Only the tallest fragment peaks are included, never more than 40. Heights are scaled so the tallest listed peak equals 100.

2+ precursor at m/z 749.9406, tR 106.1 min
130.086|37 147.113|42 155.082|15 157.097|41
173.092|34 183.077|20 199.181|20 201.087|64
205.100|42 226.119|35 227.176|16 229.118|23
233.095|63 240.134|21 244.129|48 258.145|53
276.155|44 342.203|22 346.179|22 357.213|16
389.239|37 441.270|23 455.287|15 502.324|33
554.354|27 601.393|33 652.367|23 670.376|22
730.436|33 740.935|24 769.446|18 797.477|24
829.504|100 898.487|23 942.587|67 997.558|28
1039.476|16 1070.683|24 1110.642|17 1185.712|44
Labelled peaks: 147.113: y1 +K, 276.155: y2 +E, 389.239: y3 +L, 502.324: y4 +L, 601.393: y5 +V, 730.436: y6 +E, 829.504: y7 +V, 942.587: y8 +I, 1070.683: y9 +K, 1185.712: y10 +D, 201.087: b2 +EA, 670.376: b6, 769.446: b7 +V, 898.487: b8 +E, 997.558: b9 +V, 1110.642: b10 +L, 130.086: y1-NH3, 258.145: y2-H2O, 183.077: b2-H2O, 652.367: b6-H2O, 173.092: a2, 740.935: parent-H2O++, 199.181: internal-LL-CO, 227.176: internal-LL, 229.118: internal-ID, 244.129: internal-DK, 342.203: internal-IVE, 357.213: internal-IDK, 441.270: internal-IVEV, 455.287: internal-EVLL
Putative IDs: {"EAIDKIVEVLLEK": 0.99}
Modifications: none | Monoisotopic mass: 1497.8654 Da | Precursor error: +0.8 ppm | Share of listed intensity explained: 77% | Bond coverage: 11 of 12 | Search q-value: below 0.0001 | Observed mass: 1497.867 Da | Order not fixed by the main ion series: E1-A2

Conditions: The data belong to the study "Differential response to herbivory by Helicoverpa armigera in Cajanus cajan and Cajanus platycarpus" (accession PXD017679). Sample source (organism): Cajanus cajan. Sample conditions: material: leaf. Proteolysis was carried out with trypsin. MS used: Q Exactive HF.